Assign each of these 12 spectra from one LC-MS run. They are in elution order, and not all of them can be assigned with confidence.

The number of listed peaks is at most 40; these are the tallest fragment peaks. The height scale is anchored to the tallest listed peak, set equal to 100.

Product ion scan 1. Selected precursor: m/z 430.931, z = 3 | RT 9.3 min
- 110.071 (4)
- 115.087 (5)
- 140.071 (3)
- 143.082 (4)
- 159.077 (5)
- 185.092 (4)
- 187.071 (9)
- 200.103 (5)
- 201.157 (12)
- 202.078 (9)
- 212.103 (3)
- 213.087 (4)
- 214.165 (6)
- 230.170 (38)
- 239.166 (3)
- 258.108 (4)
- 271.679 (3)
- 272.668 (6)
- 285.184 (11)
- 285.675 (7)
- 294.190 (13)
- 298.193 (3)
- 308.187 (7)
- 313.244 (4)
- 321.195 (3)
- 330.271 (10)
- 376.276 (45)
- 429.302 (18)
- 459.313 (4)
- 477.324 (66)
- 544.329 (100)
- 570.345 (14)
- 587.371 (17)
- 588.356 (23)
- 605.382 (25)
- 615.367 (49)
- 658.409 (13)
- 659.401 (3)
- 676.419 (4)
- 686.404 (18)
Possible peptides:
- K[+229.1629]ADAAQTK[+229.1629] - 85%
Modified residues: a TMT 6/10/11-plex tag on K1 and a TMT 6/10/11-plex tag on K8
Calculated mass: 1289.7709 Da
Source protein: OmpH family outer membrane protein (EU348_12730, A0A411DNX3)
Explained peaks: {"376.276": "y1", "477.324": "y2", "239.166": "y2 2+", "605.382": "y3", "676.419": "y4", "429.302": "b2", "544.329": "b3", "272.668": "b3 2+", "615.367": "b4", "308.187": "b4 2+", "686.404": "b5", "459.313": "y2-H2O", "587.371": "y3-H2O", "588.356": "y3-NH3", "294.190": "y3-H2O 2+", "658.409": "y4-H2O", "330.271": "a1", "115.087": "AA-CO internal", "143.082": "AA internal", "159.077": "AD-CO internal", "187.071": "AD internal", "200.103": "AQ internal", "258.108": "ADA internal", "230.170": "whole tag"}

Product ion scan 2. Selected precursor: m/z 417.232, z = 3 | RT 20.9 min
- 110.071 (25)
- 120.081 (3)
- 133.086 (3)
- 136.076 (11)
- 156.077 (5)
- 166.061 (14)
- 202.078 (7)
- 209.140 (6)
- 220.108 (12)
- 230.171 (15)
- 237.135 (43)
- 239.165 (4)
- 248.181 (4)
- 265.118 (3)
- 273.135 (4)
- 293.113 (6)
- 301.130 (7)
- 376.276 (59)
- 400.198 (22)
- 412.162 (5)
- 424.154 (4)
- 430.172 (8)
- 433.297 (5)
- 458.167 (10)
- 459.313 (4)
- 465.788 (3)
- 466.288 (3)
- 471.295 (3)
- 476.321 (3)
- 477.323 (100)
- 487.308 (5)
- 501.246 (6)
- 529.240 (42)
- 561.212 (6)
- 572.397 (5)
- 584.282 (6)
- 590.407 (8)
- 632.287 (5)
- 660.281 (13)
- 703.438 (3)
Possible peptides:
- VHYEMITK[+229.1629] - 99%
Modified residues: a TMT 6/10/11-plex tag on K8
Calculated mass: 1248.6739 Da
Explained peaks: {"376.276": "y1", "477.323": "y2", "239.165": "y2 2+", "590.407": "y3", "237.135": "b2", "400.198": "b3", "529.240": "b4", "660.281": "b5", "459.313": "y2-H2O", "572.397": "y3-H2O", "703.438": "y4-H2O", "209.140": "a2", "501.246": "a4", "632.287": "a5", "265.118": "YE-CO internal", "273.135": "HY-CO internal", "293.113": "YE internal", "301.130": "HY internal", "412.162": "HYE-H2O internal", "424.154": "YEM internal", "430.172": "HYE internal", "561.212": "HYEM internal", "110.071": "H immonium", "136.076": "Y immonium", "230.171": "whole tag"}

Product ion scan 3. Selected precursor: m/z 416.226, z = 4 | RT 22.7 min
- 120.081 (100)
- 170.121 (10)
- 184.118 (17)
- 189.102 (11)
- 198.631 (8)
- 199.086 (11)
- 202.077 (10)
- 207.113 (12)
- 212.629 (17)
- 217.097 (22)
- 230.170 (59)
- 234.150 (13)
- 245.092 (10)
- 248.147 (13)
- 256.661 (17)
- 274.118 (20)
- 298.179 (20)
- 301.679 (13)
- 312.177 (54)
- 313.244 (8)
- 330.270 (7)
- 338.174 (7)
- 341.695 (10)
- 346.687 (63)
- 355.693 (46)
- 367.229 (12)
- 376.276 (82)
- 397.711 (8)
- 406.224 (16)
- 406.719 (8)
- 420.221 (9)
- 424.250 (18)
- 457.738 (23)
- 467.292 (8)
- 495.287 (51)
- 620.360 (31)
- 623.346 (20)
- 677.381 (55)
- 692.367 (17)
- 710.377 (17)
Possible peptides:
- [+229.1629]-HGAQSFGAGN[-17.0265]FK[+229.1629] - 70%
Explained peaks: {"376.276": "y1", "620.360": "y3", "677.381": "y4", "367.229": "b1", "184.118": "b1 2+", "424.250": "b2", "212.629": "b2 2+", "495.287": "b3", "248.147": "b3 2+", "623.346": "b4", "312.177": "b4 2+", "710.377": "b5", "355.693": "b5 2+", "457.738": "b7 2+", "692.367": "b5-H2O", "346.687": "b5-H2O 2+", "420.221": "b6-H2O 2+", "467.292": "a3", "217.097": "N[-17.0265]F-CO internal", "245.092": "N[-17.0265]F internal", "120.081": "F immonium", "230.170": "whole tag"}

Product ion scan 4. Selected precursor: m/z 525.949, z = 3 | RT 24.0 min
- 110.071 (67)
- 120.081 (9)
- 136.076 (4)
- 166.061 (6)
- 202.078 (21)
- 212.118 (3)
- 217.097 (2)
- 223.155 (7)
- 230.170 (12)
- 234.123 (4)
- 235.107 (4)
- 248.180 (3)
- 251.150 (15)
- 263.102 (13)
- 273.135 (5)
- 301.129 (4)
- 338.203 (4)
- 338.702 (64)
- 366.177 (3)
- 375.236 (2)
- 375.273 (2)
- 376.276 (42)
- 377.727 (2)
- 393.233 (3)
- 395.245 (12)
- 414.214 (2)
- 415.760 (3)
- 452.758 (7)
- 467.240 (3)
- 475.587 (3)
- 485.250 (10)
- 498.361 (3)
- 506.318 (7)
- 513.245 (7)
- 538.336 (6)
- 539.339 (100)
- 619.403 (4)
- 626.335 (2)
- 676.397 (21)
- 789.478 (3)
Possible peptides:
- [+229.1629]-YIIESN[+0.9840]NHSLR - 30%
Explained peaks: {"375.236": "y3", "626.335": "y5", "393.233": "b1", "506.318": "b2", "619.403": "b3", "110.071": "H immonium", "136.076": "Y immonium", "230.170": "whole tag"}

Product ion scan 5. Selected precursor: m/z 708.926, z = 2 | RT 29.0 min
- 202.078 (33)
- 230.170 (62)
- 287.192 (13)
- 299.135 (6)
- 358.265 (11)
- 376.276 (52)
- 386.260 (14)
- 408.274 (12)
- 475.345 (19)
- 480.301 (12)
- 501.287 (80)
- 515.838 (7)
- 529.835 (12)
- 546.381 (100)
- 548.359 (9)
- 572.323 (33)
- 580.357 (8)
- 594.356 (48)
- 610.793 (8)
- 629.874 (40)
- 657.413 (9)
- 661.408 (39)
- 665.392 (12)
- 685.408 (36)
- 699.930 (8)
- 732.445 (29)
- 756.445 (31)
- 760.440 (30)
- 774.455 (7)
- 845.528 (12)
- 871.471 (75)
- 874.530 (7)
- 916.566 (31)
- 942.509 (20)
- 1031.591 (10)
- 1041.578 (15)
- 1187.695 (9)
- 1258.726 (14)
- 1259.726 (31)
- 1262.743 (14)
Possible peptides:
- [+229.1629]-GVDALAN[+0.9840]AVK[+229.1629] - 99%
Modified residues: a TMT 6/10/11-plex tag on the N-terminus, deamidation on N7 and a TMT 6/10/11-plex tag on K10
Calculated mass: 1415.8390 Da
Explained peaks: {"376.276": "y1", "475.345": "y2", "546.381": "y3", "661.408": "y4", "732.445": "y5", "845.528": "y6", "916.566": "y7", "1031.591": "y8", "287.192": "b1", "386.260": "b2", "501.287": "b3", "572.323": "b4", "685.408": "b5", "756.445": "b6", "871.471": "b7", "942.509": "b8", "1041.578": "b9", "358.265": "a2", "657.413": "a5", "230.170": "whole tag"}

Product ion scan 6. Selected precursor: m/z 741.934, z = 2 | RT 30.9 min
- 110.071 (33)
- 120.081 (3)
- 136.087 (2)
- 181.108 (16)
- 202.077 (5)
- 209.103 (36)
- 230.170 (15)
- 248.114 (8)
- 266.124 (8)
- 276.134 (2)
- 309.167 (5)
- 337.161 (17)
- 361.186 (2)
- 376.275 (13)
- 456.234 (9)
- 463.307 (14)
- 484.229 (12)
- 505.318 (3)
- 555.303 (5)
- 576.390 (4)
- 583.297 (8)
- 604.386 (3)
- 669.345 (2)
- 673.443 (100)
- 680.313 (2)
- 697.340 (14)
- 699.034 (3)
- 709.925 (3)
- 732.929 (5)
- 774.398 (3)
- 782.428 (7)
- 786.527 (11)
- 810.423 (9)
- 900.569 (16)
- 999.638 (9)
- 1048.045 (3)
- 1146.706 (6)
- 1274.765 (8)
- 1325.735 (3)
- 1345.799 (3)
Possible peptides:
- [+229.1629]-TAEVAELYK[+229.1629] isolated at M+1 - 30%
Explained peaks: {"376.275": "y1", "732.929": "precursor-NH3 2+", "230.170": "whole tag"}

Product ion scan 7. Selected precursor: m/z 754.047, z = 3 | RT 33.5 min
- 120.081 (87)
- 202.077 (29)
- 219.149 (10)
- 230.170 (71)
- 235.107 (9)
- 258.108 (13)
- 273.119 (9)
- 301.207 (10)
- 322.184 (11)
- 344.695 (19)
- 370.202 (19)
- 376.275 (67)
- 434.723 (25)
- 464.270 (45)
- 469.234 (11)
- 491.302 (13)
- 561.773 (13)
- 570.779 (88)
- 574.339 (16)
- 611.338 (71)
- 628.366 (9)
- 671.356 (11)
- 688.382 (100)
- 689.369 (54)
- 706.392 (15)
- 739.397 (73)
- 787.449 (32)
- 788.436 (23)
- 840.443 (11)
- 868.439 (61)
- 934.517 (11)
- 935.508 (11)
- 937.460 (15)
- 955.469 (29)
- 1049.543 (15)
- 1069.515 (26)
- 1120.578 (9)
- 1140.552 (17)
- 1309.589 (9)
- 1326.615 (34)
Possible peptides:
- [+229.1629]-AYFQESNAADFVNT[-18.0106]DK[+229.1629] - 90%
Modified residues: a TMT 6/10/11-plex tag on the N-terminus, dehydration on T14 and a TMT 6/10/11-plex tag on K16
Calculated mass: 2259.1214 Da
Source protein: DegT/DnrJ/EryC1/StrS family aminotransferase (EU348_09515, A0A411DM19)
Explained peaks: {"376.275": "y1", "491.302": "y2", "574.339": "y3", "688.382": "y4", "344.695": "y4 2+", "787.449": "y5", "934.517": "y6", "1049.543": "y7", "1120.578": "y8", "301.207": "b1", "464.270": "b2", "611.338": "b3", "739.397": "b4", "868.439": "b5", "955.469": "b6", "1069.515": "b7", "1140.552": "b8", "1326.615": "b10", "671.356": "y4-NH3", "937.460": "b6-H2O", "1309.589": "b10-NH3", "840.443": "a5", "258.108": "QE internal", "273.119": "SNA internal", "120.081": "F immonium", "230.170": "whole tag"}

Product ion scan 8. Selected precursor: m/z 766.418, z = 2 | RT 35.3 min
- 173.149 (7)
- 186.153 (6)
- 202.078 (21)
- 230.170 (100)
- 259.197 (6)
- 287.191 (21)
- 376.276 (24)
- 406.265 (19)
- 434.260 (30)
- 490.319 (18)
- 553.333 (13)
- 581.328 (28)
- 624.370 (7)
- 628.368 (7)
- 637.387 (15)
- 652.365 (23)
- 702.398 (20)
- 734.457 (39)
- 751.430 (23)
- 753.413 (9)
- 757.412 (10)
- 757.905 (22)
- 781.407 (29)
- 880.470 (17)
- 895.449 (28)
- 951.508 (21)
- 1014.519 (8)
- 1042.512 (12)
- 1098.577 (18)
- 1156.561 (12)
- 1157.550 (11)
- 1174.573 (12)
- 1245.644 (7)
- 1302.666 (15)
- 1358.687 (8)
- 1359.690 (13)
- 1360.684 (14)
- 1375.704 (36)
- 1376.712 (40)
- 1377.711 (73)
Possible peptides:
- [+229.1629]-GFFAENFNK[+229.1629] - 99%
Modified residues: a TMT 6/10/11-plex tag on the N-terminus and a TMT 6/10/11-plex tag on K9
Calculated mass: 1530.8237 Da
Explained peaks: {"376.276": "y1", "490.319": "y2", "637.387": "y3", "751.430": "y4", "880.470": "y5", "951.508": "y6", "1098.577": "y7", "1245.644": "y8", "287.191": "b1", "434.260": "b2", "581.328": "b3", "652.365": "b4", "781.407": "b5", "895.449": "b6", "1042.512": "b7", "1156.561": "b8", "259.197": "a1", "406.265": "a2", "553.333": "a3", "624.370": "a4", "753.413": "a5", "1014.519": "a7", "757.412": "precursor-H2O 2+", "757.905": "precursor-NH3 2+", "230.170": "whole tag"}

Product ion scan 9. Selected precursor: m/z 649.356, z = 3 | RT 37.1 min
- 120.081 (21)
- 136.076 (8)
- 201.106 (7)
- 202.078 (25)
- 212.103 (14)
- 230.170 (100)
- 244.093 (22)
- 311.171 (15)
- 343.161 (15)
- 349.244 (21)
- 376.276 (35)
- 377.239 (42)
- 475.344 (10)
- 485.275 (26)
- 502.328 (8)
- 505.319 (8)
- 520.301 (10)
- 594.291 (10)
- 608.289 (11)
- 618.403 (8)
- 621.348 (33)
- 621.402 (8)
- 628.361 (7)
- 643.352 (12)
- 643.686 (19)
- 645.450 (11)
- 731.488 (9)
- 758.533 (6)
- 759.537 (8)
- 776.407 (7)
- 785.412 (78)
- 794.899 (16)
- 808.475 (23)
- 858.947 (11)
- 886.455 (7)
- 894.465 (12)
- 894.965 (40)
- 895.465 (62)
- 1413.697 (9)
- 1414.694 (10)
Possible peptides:
- [+229.1629]-FPSTVSESELLEK[+229.1629] with a sodium ion in place of a proton (+21.982 Da); the site is not settled - 90%
Explained peaks: {"376.276": "y1", "505.319": "y2", "618.403": "y3", "731.488": "y4", "485.275": "y6 2+", "785.412": "y12 2+", "377.239": "b1", "776.407": "y12-H2O 2+", "349.244": "a1", "643.352": "precursor-H2O 3+", "643.686": "precursor-NH3 3+", "120.081": "F immonium", "230.170": "whole tag"}

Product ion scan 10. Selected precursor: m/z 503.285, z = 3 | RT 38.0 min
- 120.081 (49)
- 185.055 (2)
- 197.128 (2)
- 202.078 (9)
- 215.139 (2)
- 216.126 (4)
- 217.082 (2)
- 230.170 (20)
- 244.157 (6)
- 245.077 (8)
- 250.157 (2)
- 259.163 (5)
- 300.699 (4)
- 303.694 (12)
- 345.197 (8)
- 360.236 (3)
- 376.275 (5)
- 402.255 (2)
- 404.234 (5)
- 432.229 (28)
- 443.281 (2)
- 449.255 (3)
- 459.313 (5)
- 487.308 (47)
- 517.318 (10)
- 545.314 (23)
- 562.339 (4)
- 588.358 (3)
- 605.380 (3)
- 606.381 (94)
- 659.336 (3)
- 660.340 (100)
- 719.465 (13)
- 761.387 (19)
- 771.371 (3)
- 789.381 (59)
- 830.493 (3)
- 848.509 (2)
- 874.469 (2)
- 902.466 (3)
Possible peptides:
- [+229.1629]-DSIDELFT[-18.0106]K[+229.1629] - 90%
Modified residues: a TMT 6/10/11-plex tag on the N-terminus, dehydration on T8 and a TMT 6/10/11-plex tag on K9
Calculated mass: 1506.8336 Da
Source protein: ATP-dependent 6-phosphofructokinase (pfkA, A0A411DKE8)
Explained peaks: {"376.275": "y1", "459.313": "y2", "606.381": "y3", "303.694": "y3 2+", "719.465": "y4", "360.236": "y4 2+", "848.509": "y5", "345.197": "b1", "432.229": "b2", "545.314": "b3", "660.340": "b4", "789.381": "b5", "902.466": "b6", "830.493": "y5-H2O", "771.371": "b5-H2O", "404.234": "a2", "517.318": "a3", "761.387": "a5", "874.469": "a6", "217.082": "DE-CO internal", "245.077": "DE internal", "120.081": "F immonium", "230.170": "whole tag"}

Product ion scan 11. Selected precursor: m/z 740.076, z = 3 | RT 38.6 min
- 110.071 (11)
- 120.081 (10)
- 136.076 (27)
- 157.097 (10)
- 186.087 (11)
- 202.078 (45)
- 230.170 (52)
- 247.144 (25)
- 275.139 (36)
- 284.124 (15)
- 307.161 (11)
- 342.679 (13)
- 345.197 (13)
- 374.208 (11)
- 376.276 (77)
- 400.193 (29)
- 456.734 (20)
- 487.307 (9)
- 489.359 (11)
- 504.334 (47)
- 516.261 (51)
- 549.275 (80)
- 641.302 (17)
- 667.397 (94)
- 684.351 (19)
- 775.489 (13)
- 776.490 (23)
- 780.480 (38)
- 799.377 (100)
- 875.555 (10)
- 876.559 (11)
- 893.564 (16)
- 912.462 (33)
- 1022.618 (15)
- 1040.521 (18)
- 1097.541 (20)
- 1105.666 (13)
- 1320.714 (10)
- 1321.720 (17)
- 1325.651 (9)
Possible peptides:
- [+229.1629]-N[+0.9840]GNPADLQGVELIYQK[+229.1629] - 98%
Modified residues: a TMT 6/10/11-plex tag on the N-terminus, deamidation on N1 and a TMT 6/10/11-plex tag on K16
Calculated mass: 2217.2047 Da
Source protein: Protein GrpE (grpE, A0AAD0YZ20)
Explained peaks: {"376.276": "y1", "504.334": "y2", "667.397": "y3", "780.480": "y4", "893.564": "y5", "345.197": "b1", "516.261": "b3", "684.351": "b5", "799.377": "b6", "912.462": "b7", "1040.521": "b8", "1097.541": "b9", "1325.651": "b11", "487.307": "y2-NH3", "157.097": "GV internal", "186.087": "QG internal", "284.124": "PAD internal", "136.076": "Y immonium", "230.170": "whole tag"}

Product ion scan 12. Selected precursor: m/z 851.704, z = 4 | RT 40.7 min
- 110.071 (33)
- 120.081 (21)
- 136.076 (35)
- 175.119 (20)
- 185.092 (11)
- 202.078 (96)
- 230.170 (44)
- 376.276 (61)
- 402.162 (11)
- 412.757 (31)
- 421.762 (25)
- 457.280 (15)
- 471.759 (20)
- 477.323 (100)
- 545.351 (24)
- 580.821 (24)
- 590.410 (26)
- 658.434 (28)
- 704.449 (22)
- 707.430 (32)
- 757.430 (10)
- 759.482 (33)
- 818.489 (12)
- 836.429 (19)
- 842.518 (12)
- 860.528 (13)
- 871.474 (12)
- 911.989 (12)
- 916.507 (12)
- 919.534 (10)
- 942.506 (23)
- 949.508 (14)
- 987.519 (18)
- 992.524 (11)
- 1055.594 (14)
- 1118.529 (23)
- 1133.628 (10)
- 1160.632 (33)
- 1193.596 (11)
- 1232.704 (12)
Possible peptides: not identified

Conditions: Origin (species): Chryseobacterium sp. P567. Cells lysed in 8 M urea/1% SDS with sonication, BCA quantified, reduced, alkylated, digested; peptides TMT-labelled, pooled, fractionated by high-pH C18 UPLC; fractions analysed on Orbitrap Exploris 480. Sample conditions: strain: WX1; material: cells; time: 24 h; medium: doxycycline degradation medium. Digestion was done with trypsin. Which instrument and fragmentation? Orbitrap Exploris 480 and HCD.